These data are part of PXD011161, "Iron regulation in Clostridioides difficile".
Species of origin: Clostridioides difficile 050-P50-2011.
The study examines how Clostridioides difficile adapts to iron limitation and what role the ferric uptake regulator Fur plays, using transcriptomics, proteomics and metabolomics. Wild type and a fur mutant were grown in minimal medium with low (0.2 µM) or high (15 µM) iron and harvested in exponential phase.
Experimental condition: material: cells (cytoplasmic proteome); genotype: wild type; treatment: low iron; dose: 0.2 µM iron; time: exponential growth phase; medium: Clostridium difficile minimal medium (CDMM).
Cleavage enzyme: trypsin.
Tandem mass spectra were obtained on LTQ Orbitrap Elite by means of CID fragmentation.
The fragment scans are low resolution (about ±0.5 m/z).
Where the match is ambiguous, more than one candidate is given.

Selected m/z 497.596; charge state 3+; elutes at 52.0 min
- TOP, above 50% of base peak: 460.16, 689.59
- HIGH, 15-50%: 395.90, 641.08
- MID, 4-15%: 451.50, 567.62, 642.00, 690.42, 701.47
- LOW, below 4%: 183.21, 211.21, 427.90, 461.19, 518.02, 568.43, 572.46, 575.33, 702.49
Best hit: LPFVDESKDAIEK - 99%
Chemical formula: C67H107N15O23 | Order not shown by the fragments: S7-K8, D9-K13
Labelled peaks:
y5	575.33
y7++	395.90
y9++	518.02
y10++	567.62
y11++	641.08
y11+++	427.90
y12++	689.59
b2	211.21
b5	572.46
b6	701.47
y8-H2O++	451.50
b6 iso1	702.49